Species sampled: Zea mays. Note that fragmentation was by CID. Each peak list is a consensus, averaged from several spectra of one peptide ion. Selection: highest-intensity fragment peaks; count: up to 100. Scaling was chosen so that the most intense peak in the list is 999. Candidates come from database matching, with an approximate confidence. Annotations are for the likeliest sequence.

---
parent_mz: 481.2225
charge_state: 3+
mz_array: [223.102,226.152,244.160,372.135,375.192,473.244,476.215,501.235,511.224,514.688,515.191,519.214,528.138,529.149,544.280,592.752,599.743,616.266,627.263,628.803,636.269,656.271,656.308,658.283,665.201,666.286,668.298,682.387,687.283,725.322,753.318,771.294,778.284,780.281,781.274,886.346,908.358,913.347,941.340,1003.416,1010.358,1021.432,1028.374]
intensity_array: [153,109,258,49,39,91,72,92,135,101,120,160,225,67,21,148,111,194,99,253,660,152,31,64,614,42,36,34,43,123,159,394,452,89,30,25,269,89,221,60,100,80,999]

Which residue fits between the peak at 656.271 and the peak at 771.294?
The interval measures 115.023 and matches aspartate (D), residue mass 115.027.

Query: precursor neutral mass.
Result 1440.646 Da; calc: (m/z − 1.00728) × 3.

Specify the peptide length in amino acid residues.
12 amino acid residues.

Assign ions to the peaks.
244.160  y2
519.214  y4
656.271  y5
771.294  y6
908.358  y7
1021.432  y8
511.224  y8(2+)
592.752  y9(2+)
636.269  y10(2+)
599.743  b10(2+)
226.152  y2-18
1003.416  y8-18
627.263  y10-18(2+)
501.235  internal-SYLH
528.138  internal-DHC[Carbamidomethyl]D
529.149  internal-DHC[Carbamidomethyl]D isotope

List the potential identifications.
GLSYLHDHC[Carbamidomethyl]DPK
Match probability: 99%
Also possible: nothing close

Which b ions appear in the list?
b10.

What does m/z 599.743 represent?
m/z 599.743, ion b10(2+), the first 10 residues (GLSYLHDHCD), charge 2+.